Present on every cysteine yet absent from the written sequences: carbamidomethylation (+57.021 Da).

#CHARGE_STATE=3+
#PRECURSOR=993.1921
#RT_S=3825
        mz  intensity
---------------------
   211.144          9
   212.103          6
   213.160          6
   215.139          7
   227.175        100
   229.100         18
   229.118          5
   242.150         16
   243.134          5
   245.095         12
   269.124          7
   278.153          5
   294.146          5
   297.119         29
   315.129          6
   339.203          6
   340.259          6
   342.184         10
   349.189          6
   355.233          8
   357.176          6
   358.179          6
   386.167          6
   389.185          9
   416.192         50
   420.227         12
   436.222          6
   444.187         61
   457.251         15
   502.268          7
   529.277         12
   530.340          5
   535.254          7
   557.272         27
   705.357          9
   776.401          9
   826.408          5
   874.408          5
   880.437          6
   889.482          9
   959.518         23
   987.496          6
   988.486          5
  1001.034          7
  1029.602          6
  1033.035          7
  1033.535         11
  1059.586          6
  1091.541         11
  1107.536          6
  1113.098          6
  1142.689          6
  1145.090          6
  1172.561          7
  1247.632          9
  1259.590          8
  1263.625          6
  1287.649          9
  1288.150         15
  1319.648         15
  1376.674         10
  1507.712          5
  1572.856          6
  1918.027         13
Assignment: ILIPM[Oxidation]INEAAFIKMEGVSDIAGIDAAMK
Posterior probability: 55%
Other contenders: ILIPMINEAAFIKM[Oxidation]EGVSDIAGIDAAMK (30%)
Neutral mass: 2976.554 Da
Ion assignments (first sequence): b2 227.175, internal IAG 242.150, y2 278.153, internal NEA-18 297.119, internal NEA 315.129, b3 340.259, y3 349.189, internal IAGI 355.233, internal INE 357.176, internal IPM[Oxidation] 358.179, internal NEAA 386.167, internal KME 389.185, y4 420.227, internal IKME 502.268, y5 535.254, y7 705.357, y8 776.401, y9 889.482, y11 1091.541, y13 1247.632, y25-64^2+ 1287.649, y25-64^2+ isotope 1288.150, y25^2+ 1319.648, y14 1376.674, y15 1507.712

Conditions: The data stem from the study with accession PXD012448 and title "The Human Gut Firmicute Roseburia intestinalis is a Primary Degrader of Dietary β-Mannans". The sample was prepared from Roseburia intestinalis L1-82. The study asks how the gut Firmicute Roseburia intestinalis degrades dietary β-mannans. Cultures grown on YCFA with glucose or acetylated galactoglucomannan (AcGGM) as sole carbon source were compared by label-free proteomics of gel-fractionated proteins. The protein sample was treated with trypsin for digestion. MS2 spectra: HCD, acquired on Q Exactive.